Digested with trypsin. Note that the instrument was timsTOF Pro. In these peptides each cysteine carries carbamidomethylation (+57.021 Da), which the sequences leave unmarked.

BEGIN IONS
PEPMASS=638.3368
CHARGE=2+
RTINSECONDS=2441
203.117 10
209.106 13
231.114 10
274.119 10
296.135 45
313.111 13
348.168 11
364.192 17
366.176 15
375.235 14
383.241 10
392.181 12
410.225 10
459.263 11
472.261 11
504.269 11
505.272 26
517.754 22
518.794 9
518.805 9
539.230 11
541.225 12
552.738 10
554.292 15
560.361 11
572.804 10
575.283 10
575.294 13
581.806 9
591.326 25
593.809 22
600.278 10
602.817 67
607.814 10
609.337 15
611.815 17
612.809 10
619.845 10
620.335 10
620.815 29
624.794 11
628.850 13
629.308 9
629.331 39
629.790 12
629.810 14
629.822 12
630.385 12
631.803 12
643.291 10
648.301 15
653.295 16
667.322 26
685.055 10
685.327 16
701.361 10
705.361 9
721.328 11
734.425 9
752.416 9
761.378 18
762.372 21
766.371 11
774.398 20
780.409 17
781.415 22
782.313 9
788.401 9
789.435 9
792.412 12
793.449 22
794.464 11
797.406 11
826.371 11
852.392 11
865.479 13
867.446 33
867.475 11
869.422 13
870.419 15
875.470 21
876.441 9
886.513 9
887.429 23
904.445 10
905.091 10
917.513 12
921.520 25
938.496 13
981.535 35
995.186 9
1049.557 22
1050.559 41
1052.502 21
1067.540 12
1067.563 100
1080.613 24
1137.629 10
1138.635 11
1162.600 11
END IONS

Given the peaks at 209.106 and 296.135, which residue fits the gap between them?
Subtraction gives 87.029, which matches the residue mass of serine (S) (87.032).

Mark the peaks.
1067.563: y9+
602.817: y10++
296.135: b3+
629.331: parent-H2O++
867.446: y7+
667.322: y5+
591.326: b6-H2O+
887.429: b8+
593.809: y10-H2O++
1049.557: y9-H2O+
780.409: y6+
609.337: b6+
209.106: b2+
869.422: b8-H2O+
392.181: internal LYD
629.822: parent-NH3++
504.269: y4+

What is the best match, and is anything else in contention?
AHSISLYDLEK
Certainty: 90%
Other contenders: AHSLSLYDLEK (10%)
Leucine and isoleucine cannot be told apart here.

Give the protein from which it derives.
Uncharacterized protein (EDS130_LOCUS10973, A0A814B8A4, Adineta ricciae), residues 148 to 158; number of other genes with the same peptide: 13.

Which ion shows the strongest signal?
The identity of the m/z 1067.563 peak is y9+: the last 9 residues (SISLYDLEK), charge 1+.

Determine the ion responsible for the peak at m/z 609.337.
Assignment for m/z 609.337: b6+, i.e. the first 6 residues (AHSISL), charge 1+.